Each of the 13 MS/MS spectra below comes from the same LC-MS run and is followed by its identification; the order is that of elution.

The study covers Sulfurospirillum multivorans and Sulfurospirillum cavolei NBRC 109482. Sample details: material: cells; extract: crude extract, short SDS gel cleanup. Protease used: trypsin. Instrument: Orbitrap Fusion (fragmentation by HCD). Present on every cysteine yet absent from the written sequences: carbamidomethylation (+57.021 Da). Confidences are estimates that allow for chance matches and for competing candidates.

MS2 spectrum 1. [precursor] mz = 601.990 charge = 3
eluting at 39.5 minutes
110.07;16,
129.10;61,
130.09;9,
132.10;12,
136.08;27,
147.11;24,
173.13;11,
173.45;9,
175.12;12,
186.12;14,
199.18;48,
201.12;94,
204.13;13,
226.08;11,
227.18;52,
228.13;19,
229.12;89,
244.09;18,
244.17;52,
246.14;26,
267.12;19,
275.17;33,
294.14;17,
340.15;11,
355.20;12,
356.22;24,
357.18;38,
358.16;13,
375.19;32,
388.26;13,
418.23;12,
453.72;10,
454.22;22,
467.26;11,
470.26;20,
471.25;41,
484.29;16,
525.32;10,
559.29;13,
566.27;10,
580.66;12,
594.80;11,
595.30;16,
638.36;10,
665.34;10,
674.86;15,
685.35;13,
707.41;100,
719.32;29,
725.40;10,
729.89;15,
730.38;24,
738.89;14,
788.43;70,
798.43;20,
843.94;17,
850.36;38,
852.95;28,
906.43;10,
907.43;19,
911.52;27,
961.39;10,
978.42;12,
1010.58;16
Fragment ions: {"H immonium": 110.07, "y1-H2O": 129.10, "y1-NH3": 130.09, "y1": 147.11, "y2-H2O": 186.12, "a2": 201.12, "y2": 204.13, "b2": 229.12, "y3": 275.17, "EVQ internal": 357.18, "y4": 388.26, "y5": 525.32, "y12++": 674.86, "y6": 685.35, "y13-H2O++": 729.89, "y13-NH3++": 730.38, "y13++": 738.89, "y14++": 788.43, "y7": 798.43, "y15-H2O++": 843.94, "y15++": 852.95, "y8": 911.52, "y9": 1010.58}
Possible identities: {"VEVQNSHVILCHIAGK": "99%"}

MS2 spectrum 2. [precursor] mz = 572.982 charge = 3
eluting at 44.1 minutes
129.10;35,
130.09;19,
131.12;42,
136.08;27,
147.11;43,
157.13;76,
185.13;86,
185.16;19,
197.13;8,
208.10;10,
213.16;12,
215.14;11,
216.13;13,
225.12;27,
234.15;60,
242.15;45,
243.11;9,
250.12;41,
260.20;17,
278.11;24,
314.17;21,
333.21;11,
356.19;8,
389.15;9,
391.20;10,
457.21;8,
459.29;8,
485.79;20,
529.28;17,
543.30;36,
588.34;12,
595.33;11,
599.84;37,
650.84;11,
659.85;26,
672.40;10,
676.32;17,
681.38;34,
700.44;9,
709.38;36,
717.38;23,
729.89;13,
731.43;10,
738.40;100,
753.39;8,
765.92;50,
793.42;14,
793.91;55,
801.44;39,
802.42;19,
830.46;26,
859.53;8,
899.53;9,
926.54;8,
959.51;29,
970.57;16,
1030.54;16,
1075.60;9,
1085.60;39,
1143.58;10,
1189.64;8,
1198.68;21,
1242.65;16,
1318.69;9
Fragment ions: {"y1-H2O": 129.10, "y1-NH3": 130.09, "Y immonium": 136.08, "y1": 147.11, "LV-CO internal": 185.16, "LV internal": 213.16, "y4-NH3++": 215.14, "y2-H2O": 216.13, "b2-NH3": 225.12, "y2": 234.15, "b2": 242.15, "QN internal": 243.11, "NY-CO internal": 250.12, "NY internal": 278.11, "y3": 333.21, "b3": 356.19, "NYI internal": 391.20, "y9++": 485.79, "y10++": 543.30, "y11++": 599.84, "y6": 672.40, "y12++": 681.38, "y13-NH3++": 729.89, "y13++": 738.40, "y14-H2O++": 793.42, "y14-NH3++": 793.91, "y14++": 802.42, "y8": 899.53, "y9": 970.57, "y10": 1085.60, "y11": 1198.68}
Possible identities: {"IQNYIDAARPELVSK": "99%"}

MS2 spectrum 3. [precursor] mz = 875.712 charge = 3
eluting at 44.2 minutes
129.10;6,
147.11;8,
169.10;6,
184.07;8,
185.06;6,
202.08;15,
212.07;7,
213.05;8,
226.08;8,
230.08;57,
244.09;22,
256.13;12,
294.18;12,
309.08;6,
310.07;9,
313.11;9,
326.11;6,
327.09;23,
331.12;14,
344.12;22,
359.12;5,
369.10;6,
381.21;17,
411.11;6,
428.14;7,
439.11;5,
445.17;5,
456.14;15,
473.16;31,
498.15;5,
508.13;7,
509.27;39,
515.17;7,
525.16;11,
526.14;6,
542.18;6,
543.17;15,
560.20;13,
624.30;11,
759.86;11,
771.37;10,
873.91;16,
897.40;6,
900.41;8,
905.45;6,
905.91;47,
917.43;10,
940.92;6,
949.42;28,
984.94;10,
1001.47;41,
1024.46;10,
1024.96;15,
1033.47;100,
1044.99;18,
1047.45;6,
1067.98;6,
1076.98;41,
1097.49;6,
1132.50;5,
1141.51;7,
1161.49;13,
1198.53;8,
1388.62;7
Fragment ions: {"y1-H2O": 129.10, "y1": 147.11, "PA internal": 169.10, "a2": 202.08, "b2-H2O": 212.07, "b2-NH3": 213.05, "NE-H2O internal": 226.08, "b2": 230.08, "NE internal": 244.09, "SPA internal": 256.13, "y2": 294.18, "NES-H2O internal": 313.11, "b3-H2O": 326.11, "b3-NH3": 327.09, "NES internal": 331.12, "b3": 344.12, "DNE internal": 359.12, "y3": 381.21, "a4": 445.17, "b4-NH3": 456.14, "b4": 473.16, "y5": 509.27, "b5-H2O": 542.18, "b5-NH3": 543.17, "b5": 560.20, "y6": 624.30, "y7": 771.37, "y16-CH4SO++": 873.91, "y16-NH3++": 897.40, "y8": 900.41, "y16++": 905.91, "y17-CH4SO++": 917.43, "y17-NH3++": 940.92, "y17++": 949.42, "y18++": 984.94, "y19-CH4SO++": 1001.47, "y19-H2O++": 1024.46, "y19-NH3++": 1024.96, "y19++": 1033.47, "y20-CH4SO++": 1044.99, "y9": 1047.45, "y20-H2O++": 1067.98, "y20++": 1076.98, "y10-CH4SO": 1097.49, "y21-H2O++": 1132.50, "y21++": 1141.51, "y10": 1161.49, "y22++": 1198.53, "y12": 1388.62}
Possible identities: {"NDNESPASPTSHNINM[+15.9949]EFDGASFK": "99%"}

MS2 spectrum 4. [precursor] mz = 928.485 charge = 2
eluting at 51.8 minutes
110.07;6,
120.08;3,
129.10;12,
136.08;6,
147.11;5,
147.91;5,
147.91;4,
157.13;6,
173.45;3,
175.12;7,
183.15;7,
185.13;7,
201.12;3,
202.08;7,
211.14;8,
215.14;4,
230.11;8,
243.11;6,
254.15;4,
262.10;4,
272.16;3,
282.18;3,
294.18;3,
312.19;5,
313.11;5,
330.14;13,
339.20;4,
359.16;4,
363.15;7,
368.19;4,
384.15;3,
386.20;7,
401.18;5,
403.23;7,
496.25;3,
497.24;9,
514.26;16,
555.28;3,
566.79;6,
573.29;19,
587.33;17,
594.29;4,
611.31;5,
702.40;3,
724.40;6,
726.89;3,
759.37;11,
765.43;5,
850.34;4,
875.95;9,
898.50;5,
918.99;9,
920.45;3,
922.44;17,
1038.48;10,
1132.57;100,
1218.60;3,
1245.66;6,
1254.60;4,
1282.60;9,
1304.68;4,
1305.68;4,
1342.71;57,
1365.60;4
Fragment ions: {"Y immonium": 136.08, "a2": 157.13, "y1": 175.12, "PI-CO internal": 183.15, "b2": 185.13, "LS internal": 201.12, "SN internal": 202.08, "PI internal": 211.14, "NQ internal": 243.11, "b3-H2O": 254.15, "b3": 272.16, "SNQ internal": 330.14, "QPI internal": 339.20, "b4-H2O": 368.19, "b4": 386.20, "b5-H2O": 496.25, "b5-NH3": 497.24, "b5": 514.26, "y10++": 566.79, "y5": 587.33, "b6-NH3": 594.29, "b6": 611.31, "b7": 724.40, "y13-H2O++": 726.89, "y7": 759.37, "y8": 922.44, "y10": 1132.57, "y11": 1245.66, "y12": 1342.71}
Possible identities: {"ALSNQPIPIYGDGQNIR": "99%"}

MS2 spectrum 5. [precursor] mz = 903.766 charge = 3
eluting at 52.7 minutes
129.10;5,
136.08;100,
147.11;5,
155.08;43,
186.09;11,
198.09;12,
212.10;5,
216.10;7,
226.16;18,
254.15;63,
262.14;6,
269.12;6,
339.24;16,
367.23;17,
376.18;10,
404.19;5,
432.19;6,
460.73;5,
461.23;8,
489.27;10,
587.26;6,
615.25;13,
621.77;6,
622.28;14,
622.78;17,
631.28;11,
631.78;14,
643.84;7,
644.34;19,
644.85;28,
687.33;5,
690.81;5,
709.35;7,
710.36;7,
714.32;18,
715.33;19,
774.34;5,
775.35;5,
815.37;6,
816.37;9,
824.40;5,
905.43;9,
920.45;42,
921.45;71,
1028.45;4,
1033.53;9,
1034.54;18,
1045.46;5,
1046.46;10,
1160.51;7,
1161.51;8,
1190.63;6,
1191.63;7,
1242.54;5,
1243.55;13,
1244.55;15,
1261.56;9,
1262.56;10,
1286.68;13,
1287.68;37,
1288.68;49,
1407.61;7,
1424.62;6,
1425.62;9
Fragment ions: {"y1-H2O": 129.10, "Y immonium": 136.08, "y1": 147.11, "b2": 186.09, "PGV internal": 254.15, "y2": 262.14, "PNG internal": 269.12, "PGVL internal": 367.23, "y3": 376.18, "PNGY internal": 432.19, "y8++": 460.73, "y4": 489.27, "a5": 587.26, "b5": 615.25, "b11-H2O++": 621.77, "y12++": 643.84, "y6": 709.35, "b6": 714.32, "b7": 815.37, "y15-NH3++": 824.40, "y8": 920.45, "y9": 1033.53, "b9": 1045.46, "b11-H2O": 1242.54, "y12": 1286.68}
Possible identities: {"ANYEHVTTENTYPGVLPNGYLNDK": "99%"}

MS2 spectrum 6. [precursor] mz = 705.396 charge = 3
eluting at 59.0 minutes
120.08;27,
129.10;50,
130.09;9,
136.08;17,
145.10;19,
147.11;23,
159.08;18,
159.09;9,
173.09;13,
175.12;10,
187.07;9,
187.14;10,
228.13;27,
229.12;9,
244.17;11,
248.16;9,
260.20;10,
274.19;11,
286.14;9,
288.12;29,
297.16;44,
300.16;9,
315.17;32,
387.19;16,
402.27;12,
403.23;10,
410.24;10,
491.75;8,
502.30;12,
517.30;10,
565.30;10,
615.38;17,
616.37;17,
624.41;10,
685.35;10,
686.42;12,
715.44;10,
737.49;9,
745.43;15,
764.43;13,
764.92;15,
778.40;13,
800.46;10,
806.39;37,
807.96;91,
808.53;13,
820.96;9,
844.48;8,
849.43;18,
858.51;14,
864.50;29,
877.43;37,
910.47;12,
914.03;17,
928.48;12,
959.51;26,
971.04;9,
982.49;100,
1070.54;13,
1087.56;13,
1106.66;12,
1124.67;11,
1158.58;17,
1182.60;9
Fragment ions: {"y1-H2O": 129.10, "y1-NH3": 130.09, "y1": 147.11, "b2": 159.08, "y2": 248.16, "GEV internal": 286.14, "b3": 288.12, "GEL internal": 300.16, "b4": 387.19, "y15++": 807.96, "y16++": 864.50, "y17++": 914.03}
Possible identities: {"TGEVLPEGTRGELVITTLTK": "90%"}

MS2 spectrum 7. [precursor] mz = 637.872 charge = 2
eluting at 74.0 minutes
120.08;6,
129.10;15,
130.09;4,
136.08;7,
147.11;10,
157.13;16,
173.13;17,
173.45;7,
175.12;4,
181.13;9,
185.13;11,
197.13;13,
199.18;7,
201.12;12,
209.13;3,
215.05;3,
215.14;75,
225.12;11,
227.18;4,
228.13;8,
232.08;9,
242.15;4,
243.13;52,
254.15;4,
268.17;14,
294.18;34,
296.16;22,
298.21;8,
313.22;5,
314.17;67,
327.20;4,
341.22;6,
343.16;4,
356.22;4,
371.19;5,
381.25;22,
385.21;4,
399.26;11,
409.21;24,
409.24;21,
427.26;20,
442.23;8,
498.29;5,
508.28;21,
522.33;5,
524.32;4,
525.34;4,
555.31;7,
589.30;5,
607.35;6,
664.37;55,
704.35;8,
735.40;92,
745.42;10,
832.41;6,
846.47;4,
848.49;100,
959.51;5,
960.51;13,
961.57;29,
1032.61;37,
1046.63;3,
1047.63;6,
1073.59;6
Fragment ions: {"F immonium": 120.08, "y1-H2O": 129.10, "y1-NH3": 130.09, "y1": 147.11, "LA-CO internal": 157.13, "LA internal": 185.13, "II-CO internal": 199.18, "a2": 215.14, "b2-H2O": 225.12, "II internal": 227.18, "AGV internal": 228.13, "IAG internal": 242.15, "b2": 243.13, "y2": 294.18, "b3-H2O": 296.16, "LAI internal": 298.21, "b3": 314.17, "AGVV internal": 327.20, "IAGV internal": 341.22, "GVVD internal": 371.19, "a4": 399.26, "y3": 409.21, "b4-H2O": 409.24, "b4": 427.26, "y4": 508.28, "b5-H2O": 522.33, "y5": 607.35, "y6": 664.37, "y7": 735.40, "y8": 848.49, "y9": 961.57, "y10": 1032.61}
Possible identities: {"ELAIIAGVVDFK": "99%"}

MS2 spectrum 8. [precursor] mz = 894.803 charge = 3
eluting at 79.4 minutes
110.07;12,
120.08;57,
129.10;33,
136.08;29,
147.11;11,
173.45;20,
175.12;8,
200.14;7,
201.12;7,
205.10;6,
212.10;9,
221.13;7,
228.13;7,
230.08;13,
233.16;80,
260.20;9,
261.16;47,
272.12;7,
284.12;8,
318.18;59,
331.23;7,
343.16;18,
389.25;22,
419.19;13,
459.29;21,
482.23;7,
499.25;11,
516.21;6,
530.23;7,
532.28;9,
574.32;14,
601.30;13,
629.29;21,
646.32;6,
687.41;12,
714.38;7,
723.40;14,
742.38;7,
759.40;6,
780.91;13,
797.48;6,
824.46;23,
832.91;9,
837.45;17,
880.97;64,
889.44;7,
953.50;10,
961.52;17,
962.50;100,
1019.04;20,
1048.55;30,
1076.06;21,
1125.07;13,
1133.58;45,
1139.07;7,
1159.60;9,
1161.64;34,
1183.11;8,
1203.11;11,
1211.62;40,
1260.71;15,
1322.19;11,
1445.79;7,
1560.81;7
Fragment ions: {"H immonium": 110.07, "F immonium": 120.08, "y1-H2O": 129.10, "Y immonium": 136.08, "y1": 147.11, "NL-CO internal": 200.14, "SL internal": 201.12, "FG internal": 205.10, "NL internal": 228.13, "DN internal": 230.08, "a2": 233.16, "y2": 260.20, "b2": 261.16, "GVD internal": 272.12, "b3": 318.18, "y3": 331.23, "DNL internal": 343.16, "FGVD internal": 419.19, "y4": 459.29, "b5": 532.28, "y5": 574.32, "b6-NH3": 629.29, "b6": 646.32, "y6": 687.41, "y13++": 723.40, "b7-NH3": 742.38, "b7": 759.40, "y14++": 780.91, "y7": 824.46, "y15++": 837.45, "y16++": 880.97, "y17-H2O++": 953.50, "y8": 961.52, "y17++": 962.50, "y18++": 1019.04, "y9": 1048.55, "y19++": 1076.06, "y20-NH3++": 1125.07, "y20++": 1133.58, "y10": 1161.64, "y21++": 1183.11, "y22++": 1211.62, "y11": 1260.71, "y13": 1445.79, "y14": 1560.81}
Possible identities: {"LFGVDNLYSLDNAVLSHHLDQALK": "99%"}

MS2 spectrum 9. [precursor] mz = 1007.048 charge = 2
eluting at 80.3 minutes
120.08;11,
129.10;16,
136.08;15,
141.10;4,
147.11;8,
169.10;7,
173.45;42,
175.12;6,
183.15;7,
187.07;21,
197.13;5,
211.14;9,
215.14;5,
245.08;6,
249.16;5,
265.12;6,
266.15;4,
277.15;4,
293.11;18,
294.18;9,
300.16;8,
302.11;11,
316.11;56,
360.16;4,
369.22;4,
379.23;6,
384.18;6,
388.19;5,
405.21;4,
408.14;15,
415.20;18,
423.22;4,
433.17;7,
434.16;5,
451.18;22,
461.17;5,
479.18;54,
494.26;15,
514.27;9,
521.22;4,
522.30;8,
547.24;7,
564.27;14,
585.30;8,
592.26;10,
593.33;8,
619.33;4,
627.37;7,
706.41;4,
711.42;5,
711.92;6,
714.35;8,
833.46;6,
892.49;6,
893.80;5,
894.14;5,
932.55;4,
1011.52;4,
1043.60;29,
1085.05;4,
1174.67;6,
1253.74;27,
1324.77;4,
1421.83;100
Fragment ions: {"y1-H2O": 129.10, "Y immonium": 136.08, "PA-CO internal": 141.10, "y1": 147.11, "PA internal": 169.10, "IP-CO internal": 183.15, "b2": 187.07, "LT-H2O internal": 197.13, "IP internal": 211.14, "LT internal": 215.14, "DE internal": 245.08, "YI-CO internal": 249.16, "EY-CO internal": 265.12, "PAP internal": 266.15, "YI internal": 277.15, "EY internal": 293.11, "b3": 316.11, "IPAP internal": 379.23, "DEY internal": 408.14, "a4": 451.18, "b4-H2O": 461.17, "b4": 479.18, "DEYI internal": 521.22, "y9++": 522.30, "a5": 564.27, "b5": 592.26, "y5": 619.33, "y11++": 627.37, "y13++": 711.42, "y13++ M+1": 711.92, "y7": 833.46, "y9": 1043.60, "y11": 1253.74, "y12": 1324.77, "y13": 1421.83}
Possible identities: {"ADEYIPAPLPLTIELETK": "99%"}

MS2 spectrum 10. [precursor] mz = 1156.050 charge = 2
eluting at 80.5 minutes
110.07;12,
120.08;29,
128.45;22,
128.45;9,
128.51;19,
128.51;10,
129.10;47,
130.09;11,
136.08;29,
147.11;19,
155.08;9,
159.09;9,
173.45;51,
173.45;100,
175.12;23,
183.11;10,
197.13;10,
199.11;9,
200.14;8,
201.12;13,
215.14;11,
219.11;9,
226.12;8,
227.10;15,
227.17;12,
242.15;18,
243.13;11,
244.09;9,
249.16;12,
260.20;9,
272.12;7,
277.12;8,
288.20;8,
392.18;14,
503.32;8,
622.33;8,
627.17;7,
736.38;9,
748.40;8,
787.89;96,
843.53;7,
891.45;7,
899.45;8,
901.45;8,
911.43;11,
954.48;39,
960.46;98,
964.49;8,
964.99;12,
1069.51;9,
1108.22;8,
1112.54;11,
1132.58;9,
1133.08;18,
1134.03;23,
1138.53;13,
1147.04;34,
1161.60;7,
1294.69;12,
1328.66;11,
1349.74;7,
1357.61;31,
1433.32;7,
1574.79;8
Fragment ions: {"F immonium": 120.08, "Y immonium": 136.08, "y1": 175.12, "a2": 249.16, "b3": 392.18, "y6": 622.33, "y14++": 787.89, "y9": 954.48, "y17++": 960.46, "y10": 1069.51, "precursor-H2O++": 1147.04, "b11": 1357.61}
Possible identities: {"YIDVMDTTFRDGFQSVFGGR": "90%"}

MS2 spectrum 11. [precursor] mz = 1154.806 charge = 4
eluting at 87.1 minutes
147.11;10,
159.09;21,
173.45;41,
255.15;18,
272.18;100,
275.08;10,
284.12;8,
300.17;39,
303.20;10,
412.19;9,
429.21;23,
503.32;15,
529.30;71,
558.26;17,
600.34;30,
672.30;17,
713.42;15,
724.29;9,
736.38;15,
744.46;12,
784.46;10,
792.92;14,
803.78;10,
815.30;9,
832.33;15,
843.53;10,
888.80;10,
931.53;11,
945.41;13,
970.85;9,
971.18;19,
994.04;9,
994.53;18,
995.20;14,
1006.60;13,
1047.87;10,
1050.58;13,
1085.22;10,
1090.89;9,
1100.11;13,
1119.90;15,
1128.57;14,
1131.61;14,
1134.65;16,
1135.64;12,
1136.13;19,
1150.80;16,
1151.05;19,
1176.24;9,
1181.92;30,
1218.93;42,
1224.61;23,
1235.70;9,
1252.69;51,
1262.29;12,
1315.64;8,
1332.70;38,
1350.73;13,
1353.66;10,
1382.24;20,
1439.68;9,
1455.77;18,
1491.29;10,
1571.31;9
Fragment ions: {"y1": 147.11, "W immonium": 159.09, "a2": 272.18, "NC internal": 275.08, "PEG internal": 284.12, "b2": 300.17, "y3": 303.20, "b3": 429.21, "y5": 529.30, "b4": 558.26, "y6": 600.34, "b5": 672.30, "y7": 713.42, "y8": 784.46, "b6-NH3": 815.30, "b6": 832.33, "y24+++": 888.80, "y9": 931.53, "b7": 945.41, "y26+++": 970.85, "y26+++ M+1": 971.18, "y18++": 994.04, "y27+++": 994.53, "y28+++": 1047.87, "y19++": 1050.58, "y20++": 1100.11, "y30+++": 1128.57, "y11": 1131.61, "y21++": 1135.64, "y21++ M+1": 1136.13, "y31+++": 1181.92, "y32+++": 1224.61, "y23++": 1252.69, "y33+++": 1262.29, "y34+++": 1315.64, "y24++": 1332.70, "y35+++": 1353.66, "y25++": 1382.24, "y37+++": 1439.68, "y26++": 1455.77, "y27++": 1491.29, "y28++": 1571.31}
Possible identities: {"WIEENCIQCNQCAFVCPHAVIRPFLINDAEFALAPEGVK": "99%"}
Likely co-fragmented peptide: LQEVTGRPFVTAGDLVEATQDTGAYVQISGVLK (3+), giving y5 503.32, y7 744.46, y8 843.53, y9 1006.60, y11 1134.65, y12 1235.70, y13 1350.73

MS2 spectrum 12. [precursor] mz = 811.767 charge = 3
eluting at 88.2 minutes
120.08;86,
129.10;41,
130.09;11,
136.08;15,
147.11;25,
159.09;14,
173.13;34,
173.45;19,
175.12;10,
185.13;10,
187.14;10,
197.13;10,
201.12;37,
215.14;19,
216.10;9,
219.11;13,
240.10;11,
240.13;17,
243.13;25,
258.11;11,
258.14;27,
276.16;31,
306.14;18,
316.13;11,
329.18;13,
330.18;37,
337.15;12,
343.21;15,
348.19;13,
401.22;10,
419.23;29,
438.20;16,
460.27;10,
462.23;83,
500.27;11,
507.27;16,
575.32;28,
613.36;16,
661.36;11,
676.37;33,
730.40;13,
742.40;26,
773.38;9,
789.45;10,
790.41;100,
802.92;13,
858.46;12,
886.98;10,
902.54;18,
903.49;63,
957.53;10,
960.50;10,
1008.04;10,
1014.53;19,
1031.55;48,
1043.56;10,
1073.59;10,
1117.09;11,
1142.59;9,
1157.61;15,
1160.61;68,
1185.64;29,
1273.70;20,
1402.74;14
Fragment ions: {"F immonium": 120.08, "y1-H2O": 129.10, "y1-NH3": 130.09, "y1": 147.11, "W immonium": 159.09, "a2": 173.13, "AL internal": 185.13, "TL-CO internal": 187.14, "TL-H2O internal": 197.13, "b2": 201.12, "TL internal": 215.14, "NT internal": 216.10, "FA internal": 219.11, "EQ-H2O internal": 240.10, "LE internal": 243.13, "EQ internal": 258.11, "y2-H2O": 258.14, "y2": 276.16, "SFA internal": 306.14, "WE internal": 316.13, "INT internal": 329.18, "b3-H2O": 330.18, "b3": 348.19, "b4-H2O": 401.22, "b4": 419.23, "y3": 462.23, "EKLE internal": 500.27, "y8-H2O++": 507.27, "y4": 575.32, "b6": 661.36, "y5": 676.37, "y6-NH3": 773.38, "b7": 789.45, "y6": 790.41, "y14++": 886.98, "b8": 902.54, "y7": 903.49, "y16++": 1008.04, "y8-NH3": 1014.53, "y8": 1031.55, "y17++": 1043.56, "y18++": 1117.09, "y9-H2O": 1142.59, "b10": 1160.61, "b11": 1273.70, "b12": 1402.74}
Possible identities: {"LSFALEKLEELEQINTLWEK": "99%"}

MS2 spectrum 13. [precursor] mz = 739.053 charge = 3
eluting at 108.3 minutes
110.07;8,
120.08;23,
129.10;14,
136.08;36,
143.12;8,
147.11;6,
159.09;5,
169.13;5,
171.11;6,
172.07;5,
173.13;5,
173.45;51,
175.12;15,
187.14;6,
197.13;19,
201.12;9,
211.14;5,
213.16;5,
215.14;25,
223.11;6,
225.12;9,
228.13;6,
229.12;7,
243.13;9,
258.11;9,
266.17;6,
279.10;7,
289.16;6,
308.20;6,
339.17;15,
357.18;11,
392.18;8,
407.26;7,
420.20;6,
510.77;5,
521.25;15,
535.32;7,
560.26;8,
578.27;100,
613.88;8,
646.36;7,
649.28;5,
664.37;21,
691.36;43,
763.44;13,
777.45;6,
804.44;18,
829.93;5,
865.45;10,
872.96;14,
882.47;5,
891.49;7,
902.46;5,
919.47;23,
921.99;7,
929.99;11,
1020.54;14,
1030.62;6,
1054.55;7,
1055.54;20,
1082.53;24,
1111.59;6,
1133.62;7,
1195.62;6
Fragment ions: {"Y immonium": 136.08, "LG-CO internal": 143.12, "LG internal": 171.11, "y1": 175.12, "DL-CO internal": 201.12, "PL internal": 211.14, "LV internal": 213.16, "a2": 215.14, "b2-H2O": 225.12, "IN internal": 228.13, "DL internal": 229.12, "b2": 243.13, "QE internal": 258.11, "YD internal": 279.10, "y2": 289.16, "PPL internal": 308.20, "b3-H2O": 339.17, "b3": 357.18, "LYD internal": 392.18, "PPLV internal": 407.26, "y3": 420.20, "y4": 521.25, "PPLVQ internal": 535.32, "y5-H2O": 560.26, "y5": 578.27, "b6-H2O": 646.36, "b6": 664.37, "y6": 691.36, "b7": 763.44, "y7": 804.44, "y15-NH3++": 872.96, "b8": 891.49, "y8": 919.47, "y16++": 929.99, "b9": 1020.54, "y9": 1082.53, "b10": 1133.62, "y10": 1195.62}
Possible identities: {"EINPPLVQELYDLLGTMNR": "99%"}